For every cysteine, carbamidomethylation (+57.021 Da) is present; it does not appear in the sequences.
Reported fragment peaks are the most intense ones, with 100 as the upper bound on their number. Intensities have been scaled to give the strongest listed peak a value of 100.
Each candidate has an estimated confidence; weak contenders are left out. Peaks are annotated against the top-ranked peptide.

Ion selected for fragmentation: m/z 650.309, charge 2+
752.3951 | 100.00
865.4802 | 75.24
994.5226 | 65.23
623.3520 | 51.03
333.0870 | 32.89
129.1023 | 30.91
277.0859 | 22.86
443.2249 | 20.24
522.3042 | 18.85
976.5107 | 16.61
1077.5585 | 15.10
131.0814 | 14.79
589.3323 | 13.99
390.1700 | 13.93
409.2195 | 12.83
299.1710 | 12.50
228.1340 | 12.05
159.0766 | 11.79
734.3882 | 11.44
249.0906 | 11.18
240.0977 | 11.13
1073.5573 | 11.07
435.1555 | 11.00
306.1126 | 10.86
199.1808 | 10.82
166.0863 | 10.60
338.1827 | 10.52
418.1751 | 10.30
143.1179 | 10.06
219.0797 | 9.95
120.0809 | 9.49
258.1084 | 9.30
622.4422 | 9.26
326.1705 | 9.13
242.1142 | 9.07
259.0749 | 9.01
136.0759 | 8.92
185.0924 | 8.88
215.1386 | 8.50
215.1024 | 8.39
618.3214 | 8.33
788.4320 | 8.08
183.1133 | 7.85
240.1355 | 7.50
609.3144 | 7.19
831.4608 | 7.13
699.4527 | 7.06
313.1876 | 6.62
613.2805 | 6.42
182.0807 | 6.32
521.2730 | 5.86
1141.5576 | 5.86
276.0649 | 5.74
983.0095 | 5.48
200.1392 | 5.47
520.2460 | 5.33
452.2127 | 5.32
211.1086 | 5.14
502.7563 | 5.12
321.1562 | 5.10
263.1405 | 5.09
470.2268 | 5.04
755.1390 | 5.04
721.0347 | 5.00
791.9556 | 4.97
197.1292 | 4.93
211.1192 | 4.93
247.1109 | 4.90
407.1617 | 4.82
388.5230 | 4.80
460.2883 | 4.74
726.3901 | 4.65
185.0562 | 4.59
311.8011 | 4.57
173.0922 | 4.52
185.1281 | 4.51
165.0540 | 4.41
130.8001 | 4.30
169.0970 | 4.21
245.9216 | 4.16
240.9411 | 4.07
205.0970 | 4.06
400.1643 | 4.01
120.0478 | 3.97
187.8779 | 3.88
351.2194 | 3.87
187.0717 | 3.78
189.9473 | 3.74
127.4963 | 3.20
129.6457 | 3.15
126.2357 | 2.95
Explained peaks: y1 +Y 182.0807, y2 +R 338.1827, y3 +A 409.2195, y4 +I 522.3042, y5 +T 623.3520, y6 +E 752.3951, y7 +L 865.4802, y8 +E 994.5226, y9 +M[Oxidation] 1141.5576, b2 +SA 159.0766, b3 +M[Oxidation] 306.1126, b4 +E 435.1555, y2-NH3 321.1562, y6-H2O 734.3882, y8-H2O 976.5107, y9-CH4SO 1077.5585, b3-CH4SO 242.1142, b6-CH4SO 613.2805, a2 131.0814, a4 407.1617, parent-CH4SO++ 618.3214, int IA 185.1281, int TI-H2O 197.1292, int TI 215.1386, int AM[Oxidation] 219.0797, int M[Oxidation]E-CO 249.0906, int M[Oxidation]E-H2O 259.0749, int M[Oxidation]E 277.0859, int M[Oxidation]EL 390.1700, Y immonium 136.0759
Candidate: SAM[Oxidation]ELETIARY
Estimated confidence: probable, 90%
Monoisotopic mass: 1298.6177 Da; Backbone bonds with an ion: 9 of 10; Protein match: 2-hydroxyacyl-CoA lyase (hacl-1, Q17474); Protein positions: 519-529; Protein's organism: Caenorhabditis elegans

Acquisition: Taxon: Caenorhabditis elegans. Recorded for this sample: strain: syp-4::ha(ie29); gfp::cosa-1(meIs8); genotype: HA-tagged SYP-4, GFP-tagged COSA-1; material: meiotic nuclei from germline; time: young adult (48 hours after L1); medium: peptone-enriched nematode growth medium with E. coli OP50; treatment: bait: anti-HA antibody (SYP-4::HA); extract: anti-HA immunoprecipitation, in-gel digestion. Peptides were generated by digestion with chymotrypsin.